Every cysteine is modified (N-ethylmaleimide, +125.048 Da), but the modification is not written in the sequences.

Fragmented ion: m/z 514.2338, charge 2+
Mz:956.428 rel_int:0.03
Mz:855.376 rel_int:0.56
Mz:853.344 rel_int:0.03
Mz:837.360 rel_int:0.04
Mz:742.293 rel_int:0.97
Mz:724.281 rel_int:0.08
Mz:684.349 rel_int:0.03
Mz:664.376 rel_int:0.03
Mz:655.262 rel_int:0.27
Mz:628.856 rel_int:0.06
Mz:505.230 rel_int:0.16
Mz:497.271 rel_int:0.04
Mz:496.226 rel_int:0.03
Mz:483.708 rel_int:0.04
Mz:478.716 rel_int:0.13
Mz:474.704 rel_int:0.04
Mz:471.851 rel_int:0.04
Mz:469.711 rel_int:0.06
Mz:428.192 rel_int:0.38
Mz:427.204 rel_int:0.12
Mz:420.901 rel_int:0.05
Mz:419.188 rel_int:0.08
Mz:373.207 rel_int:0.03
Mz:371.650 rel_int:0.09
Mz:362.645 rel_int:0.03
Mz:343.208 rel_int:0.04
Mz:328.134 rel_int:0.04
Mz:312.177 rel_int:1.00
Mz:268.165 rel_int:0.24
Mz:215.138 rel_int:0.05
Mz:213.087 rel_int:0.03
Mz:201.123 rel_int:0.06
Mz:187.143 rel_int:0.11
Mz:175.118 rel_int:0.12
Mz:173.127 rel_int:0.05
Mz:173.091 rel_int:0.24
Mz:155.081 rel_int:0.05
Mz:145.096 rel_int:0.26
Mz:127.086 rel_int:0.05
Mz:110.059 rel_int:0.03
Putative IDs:
1) ATLSCDHR 99%
Elemental formula: C41H66N14O15S | Calculated monoisotopic mass: 1026.4553 Da | Error: -2.2 ppm | Backbone bonds with an ion: 7 of 7 | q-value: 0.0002 | Measured neutral mass: 1026.453 Da
Peaks accounted for: a2 = 145.10, b2-H2O = 155.08, b2 = 173.09, LS-CO internal = 173.13, y1 = 175.12, TL-CO internal = 187.14, LS internal = 201.12, TL internal = 215.14, b3-H2O = 268.17, y2 = 312.18, y4(2+) = 328.13, y5-H2O(2+) = 362.65, y5(2+) = 371.65, b4 = 373.21, y6-H2O(2+) = 419.19, y3 = 427.20, y6(2+) = 428.19, y7-H2O(2+) = 469.71, y7(2+) = 478.72, precursor-H2O(2+) = 505.23, y4 = 655.26, y5-H2O = 724.28, y5 = 742.29, y6-H2O = 837.36, b7 = 853.34, y6 = 855.38, y7 = 956.43

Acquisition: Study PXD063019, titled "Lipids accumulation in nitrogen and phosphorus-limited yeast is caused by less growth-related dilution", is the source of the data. Species listed for the study: Yarrowia lipolytica and Rhodotorula toruloides. Recorded for this sample: strain: IFO0880; material: cells; method: label-free data-dependent acquisition, Orbitrap Fusion Lumos. Cleavage enzyme: trypsin. Fragmentation | HCD.